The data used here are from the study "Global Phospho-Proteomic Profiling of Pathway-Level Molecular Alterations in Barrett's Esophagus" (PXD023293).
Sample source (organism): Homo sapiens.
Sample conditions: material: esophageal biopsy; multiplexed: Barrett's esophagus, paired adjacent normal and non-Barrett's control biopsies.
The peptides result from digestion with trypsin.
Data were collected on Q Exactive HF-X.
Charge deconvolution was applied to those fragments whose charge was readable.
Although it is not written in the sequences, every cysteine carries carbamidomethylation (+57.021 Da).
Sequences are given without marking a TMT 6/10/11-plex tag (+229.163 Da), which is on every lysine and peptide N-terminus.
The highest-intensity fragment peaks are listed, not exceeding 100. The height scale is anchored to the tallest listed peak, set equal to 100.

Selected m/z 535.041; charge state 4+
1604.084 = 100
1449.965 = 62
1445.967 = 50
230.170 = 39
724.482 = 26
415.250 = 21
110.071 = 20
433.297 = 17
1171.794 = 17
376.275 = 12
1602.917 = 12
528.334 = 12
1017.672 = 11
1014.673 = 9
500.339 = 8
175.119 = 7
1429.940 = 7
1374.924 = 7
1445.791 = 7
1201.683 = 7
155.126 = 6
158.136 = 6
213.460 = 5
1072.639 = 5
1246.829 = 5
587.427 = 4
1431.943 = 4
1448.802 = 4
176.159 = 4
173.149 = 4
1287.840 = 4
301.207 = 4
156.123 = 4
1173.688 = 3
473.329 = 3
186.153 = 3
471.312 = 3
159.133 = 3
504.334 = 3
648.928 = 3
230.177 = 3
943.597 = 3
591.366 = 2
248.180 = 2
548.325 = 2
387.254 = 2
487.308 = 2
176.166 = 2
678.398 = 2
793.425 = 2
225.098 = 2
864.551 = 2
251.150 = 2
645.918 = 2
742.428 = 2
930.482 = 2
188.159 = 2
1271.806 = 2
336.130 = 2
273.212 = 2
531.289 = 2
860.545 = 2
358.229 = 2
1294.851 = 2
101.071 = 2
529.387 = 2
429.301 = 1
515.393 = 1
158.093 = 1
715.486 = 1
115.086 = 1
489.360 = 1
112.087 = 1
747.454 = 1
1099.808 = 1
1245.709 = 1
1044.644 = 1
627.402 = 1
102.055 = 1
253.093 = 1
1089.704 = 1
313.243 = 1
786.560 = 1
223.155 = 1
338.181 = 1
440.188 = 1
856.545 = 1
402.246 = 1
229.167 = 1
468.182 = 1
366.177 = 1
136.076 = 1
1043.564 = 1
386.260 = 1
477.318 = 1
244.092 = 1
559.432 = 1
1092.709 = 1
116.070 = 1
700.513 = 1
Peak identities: 101.071 (imm. Q), 110.071 (imm. H), 230.170 (cleaved tag), 273.212 (a1), 301.207 (b1), 376.275 (y1), 387.254 (a2), 415.250 (b2), 487.308 (y2-NH3), 500.339 (a3), 504.334 (y2), 528.334 (b3), 591.366 (y3), 627.402 (b4), 678.398 (y4), 742.428 (b5), 793.425 (y5), 930.482 (y6), 1043.564 (y7)
Possible identities:
- ANIVDQSHLHDSSQK | 99%
Calculated mass: 2136.1329 Da; Matched intensity: 22%; Bond coverage: 12 of 14; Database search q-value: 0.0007; Protein match: Phosphoinositide 3-kinase regulatory subunit 4 (PIK3R4, Q99570); Position in protein: 802-816; Residues whose order the peaks leave open: Q6-H8